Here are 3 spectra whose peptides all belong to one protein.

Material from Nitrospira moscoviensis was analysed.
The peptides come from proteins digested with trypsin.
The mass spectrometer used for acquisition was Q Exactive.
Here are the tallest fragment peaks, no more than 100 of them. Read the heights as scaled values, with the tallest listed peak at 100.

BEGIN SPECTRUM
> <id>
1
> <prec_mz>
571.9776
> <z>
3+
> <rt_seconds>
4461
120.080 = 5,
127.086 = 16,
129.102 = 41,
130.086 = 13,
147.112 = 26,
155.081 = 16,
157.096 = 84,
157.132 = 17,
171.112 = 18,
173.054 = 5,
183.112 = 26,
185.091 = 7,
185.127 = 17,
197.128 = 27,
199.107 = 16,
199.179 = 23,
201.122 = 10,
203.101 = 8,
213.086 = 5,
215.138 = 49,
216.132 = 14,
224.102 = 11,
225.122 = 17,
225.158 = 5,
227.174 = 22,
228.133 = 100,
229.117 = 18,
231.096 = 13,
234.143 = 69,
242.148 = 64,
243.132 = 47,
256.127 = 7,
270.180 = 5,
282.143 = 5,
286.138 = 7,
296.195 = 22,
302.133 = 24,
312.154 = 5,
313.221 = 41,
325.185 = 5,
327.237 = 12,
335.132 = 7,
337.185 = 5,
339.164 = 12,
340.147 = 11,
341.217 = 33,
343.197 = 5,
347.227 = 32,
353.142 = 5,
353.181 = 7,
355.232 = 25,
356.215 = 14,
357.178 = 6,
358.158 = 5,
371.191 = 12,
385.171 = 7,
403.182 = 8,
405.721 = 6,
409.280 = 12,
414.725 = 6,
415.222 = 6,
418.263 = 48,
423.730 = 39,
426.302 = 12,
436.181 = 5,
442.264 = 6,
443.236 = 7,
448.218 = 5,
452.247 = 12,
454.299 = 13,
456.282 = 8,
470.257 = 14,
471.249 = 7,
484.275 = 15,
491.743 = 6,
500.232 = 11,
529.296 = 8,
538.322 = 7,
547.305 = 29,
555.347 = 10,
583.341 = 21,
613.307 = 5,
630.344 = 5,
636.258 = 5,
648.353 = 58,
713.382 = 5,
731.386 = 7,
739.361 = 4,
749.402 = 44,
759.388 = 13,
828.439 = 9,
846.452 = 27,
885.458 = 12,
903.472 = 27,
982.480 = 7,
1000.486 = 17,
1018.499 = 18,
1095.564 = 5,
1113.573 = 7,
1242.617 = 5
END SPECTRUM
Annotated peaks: 147.11 = y1 +K, 234.14 = y2 +S, 347.23 = y3 +L, 418.26 = y4 +A, 547.31 = y5 +E, 648.35 = y6 +T, 749.40 = y7 +T, 846.45 = y8 +P, 423.73 = y8++, 903.47 = y9 +G, 1018.50 = y10 +D, 157.10 = b2 +VG, 228.13 = b3 +A, 341.22 = b4 +L, 454.30 = b5 +L, 583.34 = b6 +E, 130.09 = y1-NH3, 216.13 = y2-H2O, 201.12 = y4-NH3++, 529.30 = y5-H2O, 630.34 = y6-H2O, 731.39 = y7-H2O, 828.44 = y8-H2O, 414.73 = y8-H2O++, 885.46 = y9-H2O, 443.24 = y9-H2O++, 1000.49 = y10-H2O, 1113.57 = y11-H2O, 1242.62 = y12-H2O, 129.10 = a2, 313.22 = a4, 426.30 = a5, 555.35 = a6, 127.09 = int GP-CO, 155.08 = int GP, 157.13 = int AL-CO, 171.11 = int PT-CO, 173.05 = int DG, 185.09 = int TT-H2O, 185.13 = int AL, 199.11 = int PT, 199.18 = int LL-CO, 203.10 = int TT, 213.09 = int TE-H2O, 215.14 = int LE-CO, 225.12 = int LE-H2O, 227.17 = int LL, 229.12 = int LD, 231.10 = int TE, 242.15 = int GAL, 243.13 = int LE, 256.13 = int GPT, 286.14 = int LDG, 302.13 = int TEA, 340.15 = int ELD-H2O, 355.23 = int GALL, 356.22 = int LLE, 357.18 = int GPTT, 358.16 = int ELD, 403.18 = int TTEA, 500.23 = int PTTEA
ID: VGALLELDGPTTEALSK
Confidence: 0.99

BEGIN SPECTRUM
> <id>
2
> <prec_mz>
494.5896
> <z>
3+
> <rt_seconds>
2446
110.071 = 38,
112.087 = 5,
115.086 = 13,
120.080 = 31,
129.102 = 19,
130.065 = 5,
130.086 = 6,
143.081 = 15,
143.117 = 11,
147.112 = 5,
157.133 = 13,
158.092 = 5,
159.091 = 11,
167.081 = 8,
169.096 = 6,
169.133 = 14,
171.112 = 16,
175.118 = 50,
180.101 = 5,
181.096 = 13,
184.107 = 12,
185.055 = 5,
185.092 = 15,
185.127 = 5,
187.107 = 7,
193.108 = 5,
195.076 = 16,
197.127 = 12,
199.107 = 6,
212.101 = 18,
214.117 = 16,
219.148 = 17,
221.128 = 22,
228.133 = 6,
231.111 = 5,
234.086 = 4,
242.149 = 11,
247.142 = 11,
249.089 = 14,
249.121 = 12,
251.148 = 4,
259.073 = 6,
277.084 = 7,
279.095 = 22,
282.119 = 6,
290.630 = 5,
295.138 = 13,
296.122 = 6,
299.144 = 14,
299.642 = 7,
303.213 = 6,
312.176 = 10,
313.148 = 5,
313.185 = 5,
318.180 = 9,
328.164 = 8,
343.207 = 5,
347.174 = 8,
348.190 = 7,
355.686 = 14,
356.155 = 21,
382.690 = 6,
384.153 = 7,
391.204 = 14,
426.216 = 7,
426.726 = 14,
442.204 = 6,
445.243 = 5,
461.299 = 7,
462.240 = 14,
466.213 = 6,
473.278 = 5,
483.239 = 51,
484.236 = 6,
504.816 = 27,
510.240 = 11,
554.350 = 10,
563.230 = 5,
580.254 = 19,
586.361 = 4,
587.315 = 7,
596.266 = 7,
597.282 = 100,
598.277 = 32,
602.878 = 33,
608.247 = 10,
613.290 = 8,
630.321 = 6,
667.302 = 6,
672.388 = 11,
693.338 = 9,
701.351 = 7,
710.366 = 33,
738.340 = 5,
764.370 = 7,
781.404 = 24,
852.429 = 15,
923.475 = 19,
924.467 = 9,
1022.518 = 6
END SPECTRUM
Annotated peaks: 175.12 = y1 +R, 312.18 = y2 +H, 426.22 = y3 +N, 483.24 = y4 +G, 597.28 = y5 +N, 299.14 = y5++, 710.37 = y6 +L, 355.69 = y6++, 781.40 = y7 +A, 391.20 = y7++, 426.73 = y8++ +A, 923.48 = y9 +A, 462.24 = y9++, 212.10 = b2 +NP, 313.15 = b3 +T, 630.32 = b6 +FVA, 701.35 = b7 +A, 158.09 = y1-NH3, 466.21 = y4-NH3, 580.25 = y5-NH3, 290.63 = y5-NH3++, 693.34 = y6-NH3, 347.17 = y6-NH3++, 764.37 = y7-NH3, 382.69 = y7-NH3++, 195.08 = b2-NH3, 295.14 = b3-H2O, 296.12 = b3-NH3, 442.20 = b4-H2O, 613.29 = b6-NH3, 184.11 = a2, 115.09 = int AA-CO, 143.08 = int AA, 143.12 = int VA-CO, 157.13 = int AL-CO, 171.11 = int VA, 181.10 = int PT-H2O, 185.13 = int AL, 199.11 = int PT, 214.12 = int AAA, 219.15 = int FV-CO, 221.13 = int TF-CO, 228.13 = int LN, 231.11 = int TF-H2O, 242.15 = int VAA, 247.14 = int FV, 249.12 = int TF, 313.19 = int VAAA, 318.18 = int FVA, 348.19 = int TFV, 445.24 = int PTFV, 587.32 = int PTFVAA, 110.07 = immonium H, 112.09 = immonium R-NH3, 120.08 = immonium F
ID: NPTFVAAALNGNHR
Confidence: 0.99

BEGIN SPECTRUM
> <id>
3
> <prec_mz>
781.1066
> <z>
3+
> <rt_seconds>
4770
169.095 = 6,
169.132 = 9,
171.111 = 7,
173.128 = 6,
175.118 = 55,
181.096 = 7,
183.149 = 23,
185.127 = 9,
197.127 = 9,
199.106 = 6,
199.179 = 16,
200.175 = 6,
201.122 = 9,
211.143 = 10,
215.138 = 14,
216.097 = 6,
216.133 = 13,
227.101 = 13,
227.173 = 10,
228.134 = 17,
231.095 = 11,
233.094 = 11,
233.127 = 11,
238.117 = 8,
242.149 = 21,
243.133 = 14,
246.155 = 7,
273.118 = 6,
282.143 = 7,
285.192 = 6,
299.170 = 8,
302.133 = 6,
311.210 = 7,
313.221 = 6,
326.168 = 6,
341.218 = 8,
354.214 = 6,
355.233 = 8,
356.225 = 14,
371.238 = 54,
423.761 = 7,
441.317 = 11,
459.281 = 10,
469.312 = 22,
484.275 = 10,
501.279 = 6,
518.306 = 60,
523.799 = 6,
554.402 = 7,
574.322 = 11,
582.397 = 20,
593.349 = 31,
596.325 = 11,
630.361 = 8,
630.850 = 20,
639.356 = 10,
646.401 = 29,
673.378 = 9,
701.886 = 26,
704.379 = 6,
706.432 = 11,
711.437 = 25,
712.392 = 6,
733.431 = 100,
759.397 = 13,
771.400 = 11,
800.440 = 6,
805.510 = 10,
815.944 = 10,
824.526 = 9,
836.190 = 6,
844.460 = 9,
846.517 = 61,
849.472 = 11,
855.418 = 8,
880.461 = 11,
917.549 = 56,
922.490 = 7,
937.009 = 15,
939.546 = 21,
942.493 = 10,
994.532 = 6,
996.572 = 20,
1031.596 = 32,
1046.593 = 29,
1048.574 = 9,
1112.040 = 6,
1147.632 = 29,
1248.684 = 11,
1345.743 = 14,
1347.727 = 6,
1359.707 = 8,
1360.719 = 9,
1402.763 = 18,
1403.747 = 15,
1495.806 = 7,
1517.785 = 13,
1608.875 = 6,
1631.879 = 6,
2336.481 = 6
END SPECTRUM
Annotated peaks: 175.12 = y1 +R, 371.24 = y3 +PV, 518.31 = y4 +F, 646.40 = y5 +K, 733.43 = y6 +S, 846.52 = y7 +L, 423.76 = y7++, 917.55 = y8 +A, 459.28 = y8++, 1046.59 = y9 +E, 523.80 = y9++, 1147.63 = y10 +T, 574.32 = y10++, 1248.68 = y11 +T, 1345.74 = y12 +P, 673.38 = y12++, 1402.76 = y13 +G, 701.89 = y13++, 1517.79 = y14 +D, 759.40 = y14++, 815.94 = y15++ +L, 880.46 = y16++ +E, 937.01 = y17++ +L, 285.19 = b3 +KVG, 356.23 = b4 +A, 469.31 = b5 +L, 582.40 = b6 +L, 711.44 = b7 +E, 824.53 = b8 +L, 939.55 = b9 +D, 996.57 = b10 +G, 1495.81 = b15, 1608.88 = b16 +L, 354.21 = y3-NH3, 501.28 = y4-NH3, 1048.57 = y20-H2O++, 211.14 = b2-NH3, 639.36 = b13-H2O++, 704.38 = b14-NH3++, 200.18 = a2, 441.32 = a5, 554.40 = a6, 169.13 = int PV-CO, 171.11 = int PT-CO, 173.13 = int LS-CO, 181.10 = int PT-H2O, 185.13 = int AL, 197.13 = int PV, 199.11 = int PT, 199.18 = int LL-CO, 201.12 = int LS, 215.14 = int LE-CO, 216.13 = int SK, 227.17 = int LL, 228.13 = int VGA, 231.10 = int TE, 242.15 = int GAL, 243.13 = int LE, 302.13 = int TEA, 341.22 = int VGAL, 355.23 = int GALL
ID: KVGALLELDGPTTEALSKFPVR
Confidence: 0.99

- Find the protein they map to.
  Cyanate hydratase (cynS, A0A0K2GAS4).

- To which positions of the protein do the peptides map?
  NPTFVAAALNGNHR (31-44), KVGALLELDGPTTEALSKFPVR (52-73), VGALLELDGPTTEALSK (53-69).

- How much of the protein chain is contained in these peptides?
  36 of 146 residues covered (25%).